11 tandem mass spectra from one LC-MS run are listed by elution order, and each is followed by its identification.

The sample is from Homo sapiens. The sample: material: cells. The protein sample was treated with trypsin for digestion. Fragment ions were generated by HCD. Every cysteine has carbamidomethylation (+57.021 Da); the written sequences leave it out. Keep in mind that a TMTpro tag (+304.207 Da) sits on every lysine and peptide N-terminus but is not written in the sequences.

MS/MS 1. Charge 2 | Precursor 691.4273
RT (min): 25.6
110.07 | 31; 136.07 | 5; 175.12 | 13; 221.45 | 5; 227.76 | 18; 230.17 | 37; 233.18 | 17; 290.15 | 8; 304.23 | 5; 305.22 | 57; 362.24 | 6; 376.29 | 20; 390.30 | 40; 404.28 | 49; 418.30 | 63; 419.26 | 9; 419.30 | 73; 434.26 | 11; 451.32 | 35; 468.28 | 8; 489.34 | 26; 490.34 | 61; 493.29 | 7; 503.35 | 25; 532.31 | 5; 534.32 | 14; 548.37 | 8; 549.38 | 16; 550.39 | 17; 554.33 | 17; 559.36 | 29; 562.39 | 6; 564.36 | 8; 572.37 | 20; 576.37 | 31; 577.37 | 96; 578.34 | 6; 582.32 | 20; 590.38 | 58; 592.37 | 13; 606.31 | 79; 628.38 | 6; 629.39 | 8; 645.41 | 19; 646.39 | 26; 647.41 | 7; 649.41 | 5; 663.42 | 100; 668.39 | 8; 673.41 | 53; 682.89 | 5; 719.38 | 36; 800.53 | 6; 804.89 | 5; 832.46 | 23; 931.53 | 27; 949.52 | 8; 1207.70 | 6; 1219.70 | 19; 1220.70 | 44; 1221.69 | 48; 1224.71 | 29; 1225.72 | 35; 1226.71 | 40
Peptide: GGYHLVK
How sure: strong
Mods: only the fixed ones
Formula: C52[13C]14H106N12[15N]4O15
Calculated mass: 1380.8375 Da
Protein: SRSF protein kinase 1 (SRPK1, Q96SB4)
What each peak is: 305.22: whole tag, 719.38: b4, 451.32: y1, 110.07: immonium H, 931.53: b6, 832.46: b5, 582.32: b3, 550.39: y2, 554.33: a3, 419.26: b2, 800.53: y4, 362.24: b1, 136.07: immonium Y

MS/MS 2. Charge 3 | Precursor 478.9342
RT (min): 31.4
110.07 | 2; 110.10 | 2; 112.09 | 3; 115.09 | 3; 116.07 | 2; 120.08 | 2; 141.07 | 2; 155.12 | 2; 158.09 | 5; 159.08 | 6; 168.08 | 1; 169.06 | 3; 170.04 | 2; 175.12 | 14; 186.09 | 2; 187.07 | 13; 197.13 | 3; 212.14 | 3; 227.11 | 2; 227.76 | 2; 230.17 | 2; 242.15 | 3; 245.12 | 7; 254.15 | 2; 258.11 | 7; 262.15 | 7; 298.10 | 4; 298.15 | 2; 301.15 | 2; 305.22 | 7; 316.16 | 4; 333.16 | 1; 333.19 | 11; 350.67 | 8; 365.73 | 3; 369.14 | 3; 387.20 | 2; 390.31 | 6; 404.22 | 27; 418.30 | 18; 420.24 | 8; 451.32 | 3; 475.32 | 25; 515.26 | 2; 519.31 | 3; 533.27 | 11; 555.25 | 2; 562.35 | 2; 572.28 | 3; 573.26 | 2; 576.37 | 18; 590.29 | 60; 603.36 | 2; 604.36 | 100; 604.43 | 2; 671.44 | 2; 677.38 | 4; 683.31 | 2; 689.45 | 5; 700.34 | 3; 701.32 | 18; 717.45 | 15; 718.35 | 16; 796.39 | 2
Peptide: LGELQGEAASR
How sure: very strong
Mods: only the fixed ones
Formula: C54[13C]7H104N16[15N]2O21
Calculated mass: 1433.7799 Da
Protein: Golgin subfamily A member 3 (GOLGA3, Q08378)
What each peak is: 604.36: b3, 590.29: y6, 404.22: y4, 475.32: b2, 418.30: b1, 576.37: a3, 701.32: y7-NH3, 718.35: y7, 717.45: b4, 175.12: y1, 187.07: int(GE), 333.19: y3, 533.27: y5, 350.67: y7-H2O 2+, 305.22: whole tag, 245.12: y2-NH3, 258.11: int(GEA), 262.15: y2, 159.08: int(AS), 390.31: a1, 689.45: a4, 158.09: y1-NH3, 316.16: y3-NH3, 572.28: y6-H2O, 700.34: y7-H2O, 242.15: int(LQ), 169.06: int(GE-H2O), 112.09: immonium R-NH3, 515.26: y5-H2O, 141.07: int(AS-H2O), 573.26: y6-NH3, 387.20: y4-NH3, 186.09: int(QG)

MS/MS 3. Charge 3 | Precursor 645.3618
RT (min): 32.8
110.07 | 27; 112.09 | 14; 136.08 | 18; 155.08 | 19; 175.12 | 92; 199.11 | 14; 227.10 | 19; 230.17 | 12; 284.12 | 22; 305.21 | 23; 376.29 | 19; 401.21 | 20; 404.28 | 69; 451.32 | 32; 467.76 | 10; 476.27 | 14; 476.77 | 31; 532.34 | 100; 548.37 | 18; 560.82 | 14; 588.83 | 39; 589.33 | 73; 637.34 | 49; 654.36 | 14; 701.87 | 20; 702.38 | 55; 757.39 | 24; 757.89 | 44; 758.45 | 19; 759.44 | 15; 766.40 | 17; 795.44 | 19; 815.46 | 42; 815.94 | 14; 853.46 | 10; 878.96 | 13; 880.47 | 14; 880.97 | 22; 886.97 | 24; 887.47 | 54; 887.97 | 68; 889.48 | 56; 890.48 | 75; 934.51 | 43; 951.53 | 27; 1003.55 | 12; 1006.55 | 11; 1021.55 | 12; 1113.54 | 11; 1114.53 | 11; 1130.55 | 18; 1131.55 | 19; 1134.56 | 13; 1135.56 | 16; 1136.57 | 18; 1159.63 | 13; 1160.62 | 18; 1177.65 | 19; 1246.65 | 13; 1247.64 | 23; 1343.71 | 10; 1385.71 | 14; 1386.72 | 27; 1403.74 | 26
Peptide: VQPEGPAPSLPRPER
How sure: very strong
Mods: only the fixed ones
Formula: C79[13C]7H141N23[15N]2O25
Calculated mass: 1933.0706 Da
Protein: Cyclic AMP-dependent transcription factor ATF-6 beta (ATF6B, Q99941)
What each peak is: 532.34: b2, 175.12: y1, 404.28: b1, 637.34: y5-NH3, 934.51: y8-NH3, 815.46: b5, 588.83: y11 2+, 951.53: y8, 757.39: y14-NH3 2+, 305.21: whole tag, 284.12: int(PEG), 401.21: y3, 701.87: y13 2+, 376.29: a1, 476.27: y8 2+, 654.36: y5, 112.09: immonium R-NH3, 1385.71: y13-NH3, 1159.63: y11-NH3, 467.76: y8-NH3 2+

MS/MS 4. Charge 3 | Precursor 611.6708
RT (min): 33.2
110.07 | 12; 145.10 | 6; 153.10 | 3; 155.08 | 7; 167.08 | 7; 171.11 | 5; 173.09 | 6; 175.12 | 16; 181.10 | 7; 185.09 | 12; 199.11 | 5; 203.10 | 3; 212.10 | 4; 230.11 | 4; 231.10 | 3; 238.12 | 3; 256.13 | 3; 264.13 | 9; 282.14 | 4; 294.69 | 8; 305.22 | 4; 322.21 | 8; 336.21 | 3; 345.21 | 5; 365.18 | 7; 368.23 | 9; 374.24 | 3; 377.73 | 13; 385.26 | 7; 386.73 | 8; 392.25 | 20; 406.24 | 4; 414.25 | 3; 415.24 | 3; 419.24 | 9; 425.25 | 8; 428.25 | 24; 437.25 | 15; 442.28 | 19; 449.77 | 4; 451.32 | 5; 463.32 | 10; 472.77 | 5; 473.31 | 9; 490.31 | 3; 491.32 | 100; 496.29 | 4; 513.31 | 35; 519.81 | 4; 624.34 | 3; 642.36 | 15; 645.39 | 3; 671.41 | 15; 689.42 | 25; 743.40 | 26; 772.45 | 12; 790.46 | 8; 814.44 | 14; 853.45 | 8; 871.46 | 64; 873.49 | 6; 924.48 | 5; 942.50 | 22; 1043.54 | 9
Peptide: SVPTTTAGATEAGPLR
How sure: very strong
Mods: only the fixed ones
Formula: C72[13C]7H134N20[15N]2O27
Calculated mass: 1831.9964 Da
Protein: Rho GTPase-activating protein 4 (ARHGAP4, P98171)
What each peak is: 491.32: b2, 871.46: y9, 513.31: y5, 743.40: y7, 689.42: b4, 942.50: y10, 392.25: b1, 442.28: y4, 175.12: y1, 642.36: y6, 671.41: b4-H2O, 814.44: y8, 185.09: int(TT-H2O), 772.45: b5-H2O, 463.32: a2, 473.31: b2-H2O, 368.23: y3-NH3, 1043.54: y11, 425.25: y4-NH3, 790.46: b5, 853.45: y9-H2O, 155.08: int(GP), 385.26: y3, 181.10: int(PT-H2O), 173.09: int(TA), 873.49: b6-H2O, 145.10: int(TA-CO), 199.11: int(PT), 924.48: y10-H2O, 171.11: int(PT-CO), 305.22: whole tag, 230.11: int(TAG), 212.10: int(TAG-H2O), 496.29: y5-NH3, 203.10: int(TT), 231.10: int(TE), 624.34: y6-H2O

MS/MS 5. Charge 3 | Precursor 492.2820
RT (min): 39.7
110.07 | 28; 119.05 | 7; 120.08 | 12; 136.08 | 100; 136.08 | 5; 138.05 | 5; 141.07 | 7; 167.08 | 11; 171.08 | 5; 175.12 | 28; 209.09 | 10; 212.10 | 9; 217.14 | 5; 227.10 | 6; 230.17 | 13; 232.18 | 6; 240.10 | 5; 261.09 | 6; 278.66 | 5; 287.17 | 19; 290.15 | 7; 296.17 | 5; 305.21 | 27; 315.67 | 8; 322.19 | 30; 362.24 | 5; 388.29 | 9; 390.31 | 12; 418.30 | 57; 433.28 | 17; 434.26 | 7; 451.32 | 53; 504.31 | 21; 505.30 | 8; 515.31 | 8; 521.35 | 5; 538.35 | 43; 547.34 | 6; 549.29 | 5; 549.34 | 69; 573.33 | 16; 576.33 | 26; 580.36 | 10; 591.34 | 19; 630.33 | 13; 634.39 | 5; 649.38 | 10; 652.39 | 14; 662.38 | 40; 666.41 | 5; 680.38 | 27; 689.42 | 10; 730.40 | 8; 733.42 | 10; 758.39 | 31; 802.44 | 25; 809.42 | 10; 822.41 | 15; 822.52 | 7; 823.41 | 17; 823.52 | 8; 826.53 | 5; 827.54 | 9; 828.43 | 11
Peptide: LMMEQSK
How sure: very strong
Mods: only the fixed ones
Formula: C51[13C]14H113N11[15N]4O18S2
Calculated mass: 1473.8181 Da
Protein: A-kinase anchor protein 8-like (AKAP8L, Q9ULX6)
What each peak is: 549.34: b2, 418.30: b1, 451.32: y1, 538.35: y2, 662.38: b3-H2O, 305.21: whole tag, 680.38: b3, 652.39: a3, 390.31: a1, 649.38: y3-NH3, 809.42: b4, 521.35: a2, 666.41: y3

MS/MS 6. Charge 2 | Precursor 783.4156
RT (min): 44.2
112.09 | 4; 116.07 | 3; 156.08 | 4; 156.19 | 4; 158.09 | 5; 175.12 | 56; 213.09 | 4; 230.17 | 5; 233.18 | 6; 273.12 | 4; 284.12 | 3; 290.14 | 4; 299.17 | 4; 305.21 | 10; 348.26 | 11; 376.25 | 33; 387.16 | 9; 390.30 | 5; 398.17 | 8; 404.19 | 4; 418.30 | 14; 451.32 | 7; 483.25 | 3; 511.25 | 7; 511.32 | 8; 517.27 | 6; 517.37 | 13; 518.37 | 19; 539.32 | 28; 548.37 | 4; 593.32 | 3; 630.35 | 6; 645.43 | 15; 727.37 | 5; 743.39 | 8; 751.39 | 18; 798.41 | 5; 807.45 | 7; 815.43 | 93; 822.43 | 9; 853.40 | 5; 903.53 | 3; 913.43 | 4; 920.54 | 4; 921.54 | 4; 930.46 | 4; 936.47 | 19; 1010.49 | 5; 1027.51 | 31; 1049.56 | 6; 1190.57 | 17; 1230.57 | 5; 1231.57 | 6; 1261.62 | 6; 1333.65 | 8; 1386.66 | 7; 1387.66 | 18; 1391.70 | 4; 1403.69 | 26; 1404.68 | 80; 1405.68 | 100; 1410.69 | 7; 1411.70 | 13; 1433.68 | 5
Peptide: AYPDANLLNDR
How sure: very strong
Mods: only the fixed ones
Formula: C62[13C]7H109N17[15N]2O22
Calculated mass: 1564.8170 Da
Protein: G1/S-specific cyclin-D1 (CCND1, P24385)
What each peak is: 815.43: y7, 175.12: y1, 376.25: b1, 1027.51: y9, 539.32: b2, 936.47: b6, 751.39: b4, 1190.57: y10, 348.26: a1, 305.21: whole tag, 822.43: b5, 387.16: y3-NH3, 398.17: int(PDAN), 511.32: a2, 511.25: int(PDANL), 517.27: y4, 1049.56: b7, 630.35: y5, 1010.49: y9-NH3, 727.37: y6-NH3, 798.41: y7-NH3, 158.09: y1-NH3, 404.19: y3, 913.43: y8-NH3, 112.09: immonium R-NH3, 213.09: int(PD), 299.17: int(ANL), 930.46: y8, 1391.70: b10, 273.12: y2-NH3, 290.14: y2, 284.12: int(PDA)

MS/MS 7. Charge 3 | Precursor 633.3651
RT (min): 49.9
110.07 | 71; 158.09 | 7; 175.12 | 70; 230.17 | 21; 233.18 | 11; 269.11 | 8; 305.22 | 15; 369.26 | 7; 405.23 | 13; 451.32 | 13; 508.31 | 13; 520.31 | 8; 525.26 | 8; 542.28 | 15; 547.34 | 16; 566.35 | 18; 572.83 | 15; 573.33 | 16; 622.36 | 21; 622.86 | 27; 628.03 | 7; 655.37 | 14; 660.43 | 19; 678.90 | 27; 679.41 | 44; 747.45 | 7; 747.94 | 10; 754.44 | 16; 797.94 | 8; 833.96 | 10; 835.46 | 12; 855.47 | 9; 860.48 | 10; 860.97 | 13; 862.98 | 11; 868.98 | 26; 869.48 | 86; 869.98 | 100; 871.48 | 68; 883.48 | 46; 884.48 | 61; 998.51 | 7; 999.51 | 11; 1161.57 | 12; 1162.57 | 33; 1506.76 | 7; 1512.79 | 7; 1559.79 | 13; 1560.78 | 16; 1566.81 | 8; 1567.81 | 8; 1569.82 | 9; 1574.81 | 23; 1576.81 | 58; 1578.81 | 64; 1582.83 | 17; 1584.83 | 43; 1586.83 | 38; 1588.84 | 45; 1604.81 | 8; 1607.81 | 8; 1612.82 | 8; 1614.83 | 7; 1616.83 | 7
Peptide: KYDEVLHMVR
How sure: very strong
Mods: only the fixed ones
Formula: C73[13C]14H142N18[15N]4O22S
Calculated mass: 1897.0741 Da
Protein: Coatomer subunit alpha (COPA, P53621)
What each peak is: 110.07: immonium H, 175.12: y1, 883.48: y7, 679.41: b6 2+ isotope, 622.86: b5 2+ isotope, 678.90: b6 2+, 622.36: b5 2+, 573.33: b4 2+ isotope, 754.44: y6, 542.28: y4, 572.83: b4 2+, 305.22: whole tag, 655.37: y5, 508.31: b3 2+, 405.23: y3, 1161.57: y9, 525.26: y4-NH3, 998.51: y8, 369.26: b1 2+, 158.09: y1-NH3

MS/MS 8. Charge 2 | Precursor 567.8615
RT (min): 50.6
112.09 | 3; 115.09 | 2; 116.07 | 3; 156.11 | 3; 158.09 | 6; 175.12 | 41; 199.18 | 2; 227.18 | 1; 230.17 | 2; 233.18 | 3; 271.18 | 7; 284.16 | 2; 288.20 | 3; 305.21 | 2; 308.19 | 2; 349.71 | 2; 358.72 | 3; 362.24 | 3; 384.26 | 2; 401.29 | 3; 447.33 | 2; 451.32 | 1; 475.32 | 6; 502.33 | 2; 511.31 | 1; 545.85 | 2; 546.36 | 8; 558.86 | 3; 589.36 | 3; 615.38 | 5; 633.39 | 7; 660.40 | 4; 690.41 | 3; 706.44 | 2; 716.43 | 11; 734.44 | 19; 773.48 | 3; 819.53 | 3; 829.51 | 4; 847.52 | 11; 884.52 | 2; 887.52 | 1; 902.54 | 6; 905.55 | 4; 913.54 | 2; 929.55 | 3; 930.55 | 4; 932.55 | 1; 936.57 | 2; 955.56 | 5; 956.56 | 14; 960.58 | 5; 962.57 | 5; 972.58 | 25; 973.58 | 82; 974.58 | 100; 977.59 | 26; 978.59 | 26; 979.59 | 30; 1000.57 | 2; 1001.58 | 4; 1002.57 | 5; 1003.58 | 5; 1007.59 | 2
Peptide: GLASTLLR
How sure: very strong
Mods: only the fixed ones
Formula: C44[13C]7H92N12[15N]2O14
Calculated mass: 1133.7093 Da
Protein: Mitochondrial basic amino acids transporter (SLC25A29, Q8N8R3)
What each peak is: 175.12: y1, 734.44: b5, 716.43: b5-H2O, 847.52: b6, 546.36: b3, 633.39: b4, 271.18: y2-NH3, 475.32: b2, 158.09: y1-NH3, 615.38: b4-H2O, 829.51: b6-H2O, 660.40: y6, 362.24: b1, 112.09: immonium R-NH3, 288.20: y2, 558.86: parent-H2O 2+, 589.36: y5, 773.48: y7, 401.29: y3, 819.53: a6, 502.33: y4, 706.44: a5, 384.26: y3-NH3, 305.21: whole tag, 447.33: a2

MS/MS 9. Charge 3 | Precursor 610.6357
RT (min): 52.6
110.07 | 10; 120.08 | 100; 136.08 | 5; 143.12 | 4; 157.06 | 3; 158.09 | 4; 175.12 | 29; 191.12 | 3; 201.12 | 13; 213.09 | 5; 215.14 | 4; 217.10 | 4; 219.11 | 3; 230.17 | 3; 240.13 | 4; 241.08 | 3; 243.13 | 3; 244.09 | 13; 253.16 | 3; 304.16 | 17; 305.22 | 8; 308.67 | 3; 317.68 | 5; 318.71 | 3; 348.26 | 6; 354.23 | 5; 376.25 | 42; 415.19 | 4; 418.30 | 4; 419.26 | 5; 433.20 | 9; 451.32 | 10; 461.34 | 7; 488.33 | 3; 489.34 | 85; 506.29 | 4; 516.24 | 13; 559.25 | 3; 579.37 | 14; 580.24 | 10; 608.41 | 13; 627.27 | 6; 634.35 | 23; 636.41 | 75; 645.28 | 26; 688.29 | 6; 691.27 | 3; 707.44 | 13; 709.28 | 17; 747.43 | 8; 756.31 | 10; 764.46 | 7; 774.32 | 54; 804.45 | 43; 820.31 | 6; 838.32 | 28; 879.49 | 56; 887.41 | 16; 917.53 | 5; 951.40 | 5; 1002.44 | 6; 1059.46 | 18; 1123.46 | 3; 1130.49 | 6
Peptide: ALFAGDIEEM(ox)EER
How sure: very strong
Mods: oxidation on M10
Formula: C72[13C]7H125N17[15N]2O28S
Calculated mass: 1828.8838 Da
Protein: Zinc phosphodiesterase ELAC protein 2 (ELAC2, Q9BQ52)
What each peak is: 120.08: immonium F, 489.34: b2, 636.41: b3, 879.49: b6, 774.32: y6-CH4SO, 376.25: b1, 175.12: y1, 838.32: y6, 645.28: y5-CH4SO, 1059.46: y9-CH4SO, 304.16: y2, 709.28: y5, 887.41: y7-CH4SO, 244.09: int(AGD), 608.41: a3, 516.24: y4-CH4SO, 707.44: b4, 580.24: y4, 433.20: y3, 305.22: whole tag, 461.34: a2, 764.46: b5, 820.31: y6-H2O, 1130.49: y10-CH4SO, 348.26: a1, 1002.44: y8-CH4SO, 951.40: y7, 158.09: y1-NH3, 415.19: y3-H2O, 215.14: int(IE-CO), 219.11: int(FA), 243.13: int(IE), 691.27: y5-H2O, 191.12: int(FA-CO), 1123.46: y9

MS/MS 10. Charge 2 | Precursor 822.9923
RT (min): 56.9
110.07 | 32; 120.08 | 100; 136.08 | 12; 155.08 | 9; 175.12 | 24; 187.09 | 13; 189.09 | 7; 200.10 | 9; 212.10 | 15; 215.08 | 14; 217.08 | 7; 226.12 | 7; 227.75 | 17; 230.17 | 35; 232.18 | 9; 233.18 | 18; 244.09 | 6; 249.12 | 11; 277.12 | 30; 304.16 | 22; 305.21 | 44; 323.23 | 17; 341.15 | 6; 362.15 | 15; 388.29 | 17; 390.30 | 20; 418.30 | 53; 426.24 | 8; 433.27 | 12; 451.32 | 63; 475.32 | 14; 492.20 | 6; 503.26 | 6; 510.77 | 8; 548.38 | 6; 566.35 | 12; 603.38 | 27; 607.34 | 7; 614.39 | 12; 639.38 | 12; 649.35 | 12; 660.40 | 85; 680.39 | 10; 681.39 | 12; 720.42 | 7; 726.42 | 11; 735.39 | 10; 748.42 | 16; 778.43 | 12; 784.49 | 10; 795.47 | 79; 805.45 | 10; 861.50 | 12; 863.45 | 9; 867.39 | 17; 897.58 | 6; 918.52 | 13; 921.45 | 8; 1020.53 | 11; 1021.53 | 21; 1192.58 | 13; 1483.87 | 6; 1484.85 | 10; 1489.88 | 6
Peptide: QESVLGLYK
How sure: strong
Mods: only the fixed ones
Formula: C63[13C]14H127N13[15N]4O21
Calculated mass: 1643.9744 Da
Protein: Mitochondrial basic amino acids transporter (SLC25A29, Q8N8R3)
What each peak is: 451.32: y1, 305.21: whole tag, 748.42: b4, 918.52: b6, 614.39: y2, 861.50: b5, 433.27: b1, 649.35: b3, 136.08: immonium Y, 784.49: y4, 720.42: a4, 897.58: y5

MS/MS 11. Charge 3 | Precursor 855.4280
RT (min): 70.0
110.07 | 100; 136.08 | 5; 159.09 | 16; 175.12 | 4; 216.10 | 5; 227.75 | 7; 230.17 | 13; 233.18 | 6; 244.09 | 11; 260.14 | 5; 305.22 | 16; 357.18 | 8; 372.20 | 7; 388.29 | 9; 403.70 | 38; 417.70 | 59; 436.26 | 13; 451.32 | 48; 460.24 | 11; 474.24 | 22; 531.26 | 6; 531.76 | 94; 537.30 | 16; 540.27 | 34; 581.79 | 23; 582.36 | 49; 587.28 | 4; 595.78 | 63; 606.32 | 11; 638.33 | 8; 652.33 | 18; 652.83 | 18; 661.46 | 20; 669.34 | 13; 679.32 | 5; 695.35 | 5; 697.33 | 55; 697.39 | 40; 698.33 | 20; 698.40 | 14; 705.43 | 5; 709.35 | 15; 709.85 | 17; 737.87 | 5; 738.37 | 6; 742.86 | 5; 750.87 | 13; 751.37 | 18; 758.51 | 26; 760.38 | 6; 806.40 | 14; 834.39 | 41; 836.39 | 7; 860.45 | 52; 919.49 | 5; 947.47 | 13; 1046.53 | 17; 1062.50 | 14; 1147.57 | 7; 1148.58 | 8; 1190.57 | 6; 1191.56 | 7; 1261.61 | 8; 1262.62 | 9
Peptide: MTCHIDQLNTWYDMK
How sure: very strong
Mods: only the fixed ones
Formula: C100[13C]14H176N24[15N]4O32S3
Calculated mass: 2563.2519 Da
Protein: WASH complex subunit 5 (WASHC5, Q12768)
What each peak is: 110.07: immonium H, 531.76: b6 2+, 595.78: b7 2+, 417.70: b4 2+, 697.33: b3, 860.45: y4, 582.36: y2, 451.32: y1, 834.39: b4, 697.39: y3, 474.24: b5 2+, 652.83: b8 2+ isotope, 652.33: b8 2+, 751.37: b10-H2O 2+ isotope, 709.85: b9 2+ isotope, 1046.53: y5, 305.22: whole tag, 159.09: immonium W, 537.30: b2, 709.35: b9 2+, 806.40: a4, 1062.50: b6, 436.26: b1, 669.34: a3, 947.47: b5, 750.87: b10-H2O 2+, 244.09: int(DQ), 1262.62: y7 isotope, 1148.58: y6 isotope, 357.18: int(IDQ), 1261.61: y7, 1191.56: b7 isotope, 1147.57: y6, 1190.57: b7, 216.10: int(NT), 679.32: b3-H2O, 136.08: immonium Y, 919.49: a5